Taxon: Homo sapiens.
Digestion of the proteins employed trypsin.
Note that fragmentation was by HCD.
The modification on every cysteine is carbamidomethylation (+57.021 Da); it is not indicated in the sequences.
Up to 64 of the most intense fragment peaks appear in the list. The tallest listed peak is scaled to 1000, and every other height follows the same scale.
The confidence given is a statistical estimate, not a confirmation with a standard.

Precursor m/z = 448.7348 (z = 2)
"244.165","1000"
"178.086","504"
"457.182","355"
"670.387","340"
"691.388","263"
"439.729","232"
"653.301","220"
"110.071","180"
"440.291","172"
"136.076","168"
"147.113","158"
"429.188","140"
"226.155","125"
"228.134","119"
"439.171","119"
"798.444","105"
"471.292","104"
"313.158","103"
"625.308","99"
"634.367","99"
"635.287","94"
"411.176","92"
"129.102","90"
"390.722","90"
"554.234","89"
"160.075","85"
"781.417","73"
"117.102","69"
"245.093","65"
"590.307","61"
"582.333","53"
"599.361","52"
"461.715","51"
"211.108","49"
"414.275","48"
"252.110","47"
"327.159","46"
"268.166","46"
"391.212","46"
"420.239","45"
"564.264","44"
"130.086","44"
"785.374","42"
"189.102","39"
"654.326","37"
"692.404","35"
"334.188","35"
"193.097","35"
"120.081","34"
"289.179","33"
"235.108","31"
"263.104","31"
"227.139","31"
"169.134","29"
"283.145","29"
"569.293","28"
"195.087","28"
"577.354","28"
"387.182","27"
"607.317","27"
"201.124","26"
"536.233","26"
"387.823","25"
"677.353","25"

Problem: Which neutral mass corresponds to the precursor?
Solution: From (m/z − 1.00728) × 2 we get 895.455 Da.

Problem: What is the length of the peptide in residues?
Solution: Its length is 8 residues.

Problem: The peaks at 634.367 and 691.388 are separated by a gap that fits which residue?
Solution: Observed difference: 57.021. Matching residue: glycine (G). Residue mass: 57.021.

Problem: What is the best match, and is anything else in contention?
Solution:
1) (+42.01)-YGGHPVPK | 0.99

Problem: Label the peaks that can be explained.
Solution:
y1 147.113
y2 244.165
y4 440.291
y5 577.354
y5++ 289.179
y6 634.367
y7 691.388
b2 263.104
b4 457.182
b5 554.234
b6 653.301
b6++ 327.159
y1-H2O 129.102
y1-NH3 130.086
y2-H2O 226.155
y2-NH3 227.139
b2-H2O 245.093
b4-H2O 439.171
b5-H2O 536.233
b6-H2O 635.287
a1 178.086
a2 235.108
a4 429.188
a6 625.308
prec-H2O++ 439.729
internal GH 195.087
internal GGH 252.110
internal HPV 334.188
H immonium 110.071
Y immonium 136.076

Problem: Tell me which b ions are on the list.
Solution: b2, b4, b5 and b6.

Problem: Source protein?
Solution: Filamin-C (FLNC, Q14315), residues 1230 to 1237.